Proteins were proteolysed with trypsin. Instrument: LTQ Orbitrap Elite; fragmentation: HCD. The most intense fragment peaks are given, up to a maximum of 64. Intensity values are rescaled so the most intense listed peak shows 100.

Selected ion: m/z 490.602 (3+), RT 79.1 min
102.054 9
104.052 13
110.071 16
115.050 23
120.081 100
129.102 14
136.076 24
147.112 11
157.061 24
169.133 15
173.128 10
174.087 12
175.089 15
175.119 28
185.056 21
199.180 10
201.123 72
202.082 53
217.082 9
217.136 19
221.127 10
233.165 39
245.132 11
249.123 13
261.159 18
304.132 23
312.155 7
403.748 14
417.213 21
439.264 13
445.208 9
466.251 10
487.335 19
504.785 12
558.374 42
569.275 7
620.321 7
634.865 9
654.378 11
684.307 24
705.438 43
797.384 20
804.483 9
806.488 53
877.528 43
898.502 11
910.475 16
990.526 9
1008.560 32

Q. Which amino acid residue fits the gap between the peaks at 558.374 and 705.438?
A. Measured gap 147.064 versus residue mass 147.068: a match to phenylalanine (F).

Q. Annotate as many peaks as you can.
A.
147.112 y1 +K
487.335 y4 +ALR
558.374 y5 +A
705.438 y6 +F
806.488 y7 +T
403.748 y7 2+
877.528 y8 +A
439.264 y8 2+
1008.560 y9 +M
504.785 y9 2+
634.865 y11 2+ +FI
202.082 b2 +SN
129.102 y1-H2O
185.056 b2-NH3
445.208 b4-NH3
174.087 a2
217.136 int(IM-CO)
221.127 int(TF-CO)
233.165 int(FI-CO)
245.132 int(IM)
249.123 int(TF)
261.159 int(FI)
304.132 int(MAT)
104.052 Imm-M
120.081 Imm-F

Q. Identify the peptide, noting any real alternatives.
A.
- SNFIMATFAALRK, 99%

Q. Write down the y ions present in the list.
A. y1, y4, y5, y6, y7, y8, y9 and y11.

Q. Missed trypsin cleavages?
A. 1: after R12.